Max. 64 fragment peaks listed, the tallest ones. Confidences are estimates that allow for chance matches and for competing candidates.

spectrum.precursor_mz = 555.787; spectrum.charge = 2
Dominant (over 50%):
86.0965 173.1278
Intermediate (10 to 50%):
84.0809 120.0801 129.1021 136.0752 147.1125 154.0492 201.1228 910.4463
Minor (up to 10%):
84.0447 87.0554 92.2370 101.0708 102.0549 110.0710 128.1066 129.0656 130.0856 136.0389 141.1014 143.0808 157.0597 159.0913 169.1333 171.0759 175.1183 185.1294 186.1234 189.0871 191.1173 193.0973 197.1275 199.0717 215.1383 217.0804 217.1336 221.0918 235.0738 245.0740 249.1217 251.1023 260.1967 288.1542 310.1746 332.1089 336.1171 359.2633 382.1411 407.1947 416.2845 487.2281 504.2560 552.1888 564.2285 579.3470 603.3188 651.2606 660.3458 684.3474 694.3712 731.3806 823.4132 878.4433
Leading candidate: SLSEDYGVLK
How sure: confident
Not ruled out: none
Modified residues: none | Molecular formula: C49H79N11O18 | Matched intensity: 65% | Backbone bonds with an ion: 8 of 9 | Protein match: Peroxiredoxin-2 (PRDX2, A0A8C0TLA1) | Position in protein: 188-197
Assignments: 84.04 = imm E-H2O; 84.08 = imm K-NH3; 86.10 = imm L/I; 102.05 = imm E; 129.10 = y1-H2O; 130.09 = y1-NH3; 136.08 = imm Y; 147.11 = y1; 173.13 = a2; 189.09 = internal SE-CO; 193.10 = internal YG-CO; 199.07 = internal SE-H2O; 201.12 = b2; 217.08 = internal SE; 221.09 = internal YG; 245.07 = internal ED; 260.20 = y2; 288.15 = b3; 332.11 = internal SED; 336.12 = internal DYG; 359.26 = y3; 416.28 = y4; 579.35 = y5; 694.37 = y6; 823.41 = y7; 910.45 = y8

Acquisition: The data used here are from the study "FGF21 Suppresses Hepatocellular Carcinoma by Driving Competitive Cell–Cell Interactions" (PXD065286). The sample derives from Canis lupus familiaris. Conditions of this sample: strain: MDCK; material: cells; genotype: FLAG-tagged ASK1 stable expression with tetracycline-inducible Scrib shRNA; extract: biotin switch, anti-FLAG immunoprecipitation of ASK1, trypsin digest. Digestion protease: trypsin. Source instrument: Q Exactive.